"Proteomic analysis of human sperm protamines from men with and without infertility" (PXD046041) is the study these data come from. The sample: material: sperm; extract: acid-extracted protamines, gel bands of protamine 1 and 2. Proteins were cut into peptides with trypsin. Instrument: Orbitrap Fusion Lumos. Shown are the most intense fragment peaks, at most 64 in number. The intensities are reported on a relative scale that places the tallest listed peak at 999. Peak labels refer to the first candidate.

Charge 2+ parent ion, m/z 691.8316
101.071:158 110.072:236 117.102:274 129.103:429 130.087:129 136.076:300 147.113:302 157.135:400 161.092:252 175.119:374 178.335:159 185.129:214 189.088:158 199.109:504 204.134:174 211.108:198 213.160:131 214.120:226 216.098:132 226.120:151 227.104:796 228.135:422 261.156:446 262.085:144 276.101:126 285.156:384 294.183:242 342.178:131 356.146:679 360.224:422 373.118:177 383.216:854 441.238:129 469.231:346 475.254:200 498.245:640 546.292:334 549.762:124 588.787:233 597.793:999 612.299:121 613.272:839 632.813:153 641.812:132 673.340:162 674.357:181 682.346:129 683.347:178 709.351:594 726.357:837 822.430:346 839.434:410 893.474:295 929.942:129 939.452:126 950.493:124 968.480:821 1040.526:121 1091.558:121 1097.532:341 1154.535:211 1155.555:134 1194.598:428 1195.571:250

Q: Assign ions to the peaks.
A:
175.119 → y1
383.216 → y3
498.245 → y4
613.272 → y5
726.357 → y6
839.434 → y7
968.480 → y8
1097.532 → y9
597.793 → y10^2
189.088 → b2
588.787 → y10-18^2
161.092 → a2
356.146 → internal PEE
469.231 → internal PEEL
110.072 → H immonium

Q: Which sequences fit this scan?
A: TSPEELLN[Deamidated]DHAR
Confidence in the match: secure, 99%

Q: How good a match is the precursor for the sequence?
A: m/z (calc) = 691.8310; error = +0.9 ppm.

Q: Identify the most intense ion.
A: The peak at m/z 597.793 is the ion y10^2, which here means the last 10 residues (PEELLNDHAR), charge 2+.

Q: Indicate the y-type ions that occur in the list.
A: y1, y3, y4, y5, y6, y7, y8, y9 and y10.